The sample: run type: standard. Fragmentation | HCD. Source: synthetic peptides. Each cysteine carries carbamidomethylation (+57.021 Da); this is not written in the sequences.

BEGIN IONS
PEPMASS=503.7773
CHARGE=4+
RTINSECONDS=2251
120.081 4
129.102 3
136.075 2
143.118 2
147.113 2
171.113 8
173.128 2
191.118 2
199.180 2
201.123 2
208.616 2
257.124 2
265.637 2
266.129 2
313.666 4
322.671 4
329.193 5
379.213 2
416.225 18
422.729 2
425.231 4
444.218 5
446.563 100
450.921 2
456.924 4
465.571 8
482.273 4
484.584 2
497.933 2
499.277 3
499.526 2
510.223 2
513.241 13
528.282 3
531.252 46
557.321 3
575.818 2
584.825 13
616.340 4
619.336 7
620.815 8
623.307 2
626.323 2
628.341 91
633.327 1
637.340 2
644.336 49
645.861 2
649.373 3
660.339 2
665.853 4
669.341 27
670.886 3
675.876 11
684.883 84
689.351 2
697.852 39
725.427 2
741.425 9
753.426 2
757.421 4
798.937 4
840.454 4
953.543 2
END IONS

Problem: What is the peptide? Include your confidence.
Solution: RSAESLLSLRPSALDSGPR
Confidence: 0.99

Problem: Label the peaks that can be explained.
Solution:
| m/z | ion |
|---|---|
| 173.128 | int. SL-CO |
| 201.123 | int. SL |
| 208.616 | y4++ |
| 257.124 | b5-H2O++ |
| 266.129 | b5++ |
| 313.666 | b6-H2O++ |
| 322.671 | b6++ |
| 329.193 | y3+ |
| 379.213 | b7++ |
| 416.225 | y4+ |
| 422.729 | b8++ |
| 444.218 | b4+ |
| 456.924 | b13+++ |
| 499.277 | prec-H2O++++ |
| 499.526 | prec-NH3++++ |
| 513.241 | b5-H2O+ |
| 528.282 | y10++ |
| 531.252 | b5+ |
| 557.321 | b10++ |
| 575.818 | y11-H2O++ |
| 584.825 | y11++ |
| 616.340 | a6+ |
| 619.336 | y18+++ |
| 626.323 | b6-H2O+ |
| 628.341 | y12++ |
| 644.336 | b6+ |
| 675.876 | b13-H2O++ |
| 684.883 | b13++ |
| 741.425 | b14++ |
| 757.421 | b7+ |
| 798.937 | b15++ |
| 840.454 | y16-H2O++ |

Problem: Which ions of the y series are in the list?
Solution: y3, y4, y10, y11, y12 and y18.

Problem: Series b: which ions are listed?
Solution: b4, b5, b6, b7, b8, b10, b13, b14 and b15.

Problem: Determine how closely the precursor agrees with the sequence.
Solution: Calculation gives m/z 503.7775, hence an error of -0.5 ppm.